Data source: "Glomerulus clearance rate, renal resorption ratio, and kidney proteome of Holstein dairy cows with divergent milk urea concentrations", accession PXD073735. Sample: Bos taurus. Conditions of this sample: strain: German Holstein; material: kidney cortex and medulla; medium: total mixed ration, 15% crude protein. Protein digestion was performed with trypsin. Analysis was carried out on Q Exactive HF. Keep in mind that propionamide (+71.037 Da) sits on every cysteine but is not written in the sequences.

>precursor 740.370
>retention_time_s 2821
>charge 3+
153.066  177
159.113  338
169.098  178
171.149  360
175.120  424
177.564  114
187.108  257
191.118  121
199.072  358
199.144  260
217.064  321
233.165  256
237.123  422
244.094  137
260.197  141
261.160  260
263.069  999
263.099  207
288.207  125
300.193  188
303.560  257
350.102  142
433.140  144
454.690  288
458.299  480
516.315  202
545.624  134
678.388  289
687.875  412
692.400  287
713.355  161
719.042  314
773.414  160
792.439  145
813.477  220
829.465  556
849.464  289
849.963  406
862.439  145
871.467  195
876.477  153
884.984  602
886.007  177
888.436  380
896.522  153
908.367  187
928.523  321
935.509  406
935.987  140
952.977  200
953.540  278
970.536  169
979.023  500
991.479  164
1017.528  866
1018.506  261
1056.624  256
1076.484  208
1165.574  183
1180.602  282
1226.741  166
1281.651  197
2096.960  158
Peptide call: M(+15.99)DSTANEVEAVKVHSFPTLK - 99%
Mods: oxidation on M1
Elemental formula: C96H155N25O33S
Matched intensity: 39%
Bond coverage: 12 of 19
Observed mass: 2218.088 Da
Order not shown by the fragments: M1-D2, E7-V8, E9-V11, S15-F16, P17-T18, L19-K20
Peak identities: 199.072 -> b2-CH4SO, 260.197 -> y2, 263.069 -> b2, 350.102 -> b3, 433.140 -> b4-H2O, 458.299 -> y4, 678.388 -> y12++, 692.400 -> y6, 719.042 -> p-CH4SO+++, 792.439 -> y14++, 829.465 -> y7, 849.464 -> y15++, 849.963 -> y15++ iso1, 876.477 -> y16-NH3++, 884.984 -> y16++, 928.523 -> y8, 935.509 -> y17++, 979.023 -> y18++, 1056.624 -> y9